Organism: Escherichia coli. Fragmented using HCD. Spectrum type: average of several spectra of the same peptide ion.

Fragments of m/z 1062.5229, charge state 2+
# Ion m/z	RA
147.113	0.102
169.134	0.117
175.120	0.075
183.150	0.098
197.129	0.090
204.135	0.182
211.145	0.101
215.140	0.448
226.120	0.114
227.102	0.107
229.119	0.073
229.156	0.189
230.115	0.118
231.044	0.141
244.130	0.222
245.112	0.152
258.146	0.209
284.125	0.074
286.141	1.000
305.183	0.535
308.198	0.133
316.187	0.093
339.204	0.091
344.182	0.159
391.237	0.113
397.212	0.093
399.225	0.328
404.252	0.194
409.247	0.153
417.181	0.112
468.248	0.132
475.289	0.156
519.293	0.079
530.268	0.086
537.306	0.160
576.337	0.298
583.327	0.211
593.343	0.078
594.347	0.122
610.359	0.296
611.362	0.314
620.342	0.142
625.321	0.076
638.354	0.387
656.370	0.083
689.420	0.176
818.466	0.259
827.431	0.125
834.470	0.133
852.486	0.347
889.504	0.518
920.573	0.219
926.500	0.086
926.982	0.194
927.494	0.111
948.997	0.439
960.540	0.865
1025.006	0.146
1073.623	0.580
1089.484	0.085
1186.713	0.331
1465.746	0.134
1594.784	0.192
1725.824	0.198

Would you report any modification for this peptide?
Yes. Modification list: glutathionylation on C6.

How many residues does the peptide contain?
It has 18 residues.

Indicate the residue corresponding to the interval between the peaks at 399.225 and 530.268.
The interval measures 131.043 and matches methionine (M), residue mass 131.040.

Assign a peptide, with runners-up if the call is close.
* DGIIMC(+305.07)LLAAEITAVTGK | 99%

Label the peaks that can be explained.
{"147.113": "y1", "197.129": "int(IT-H2O)", "204.135": "y2", "215.140": "int(IT)", "258.146": "a3", "286.141": "b3", "305.183": "y3", "344.182": "int(EIT)", "399.225": "b4", "404.252": "y4", "475.289": "y5", "530.268": "b5", "576.337": "y6", "689.420": "y7", "818.466": "y8", "889.504": "y9", "960.540": "y10", "1073.623": "y11", "1186.713": "y12", "1594.784": "y13", "1725.824": "y14"}

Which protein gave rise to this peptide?
Phosphoglucomutase (pgm, P36938), residues 410 to 427.

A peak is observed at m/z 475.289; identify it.
The annotation at m/z 475.289 is y5, which stands for the last 5 residues (AVTGK), charge 1+.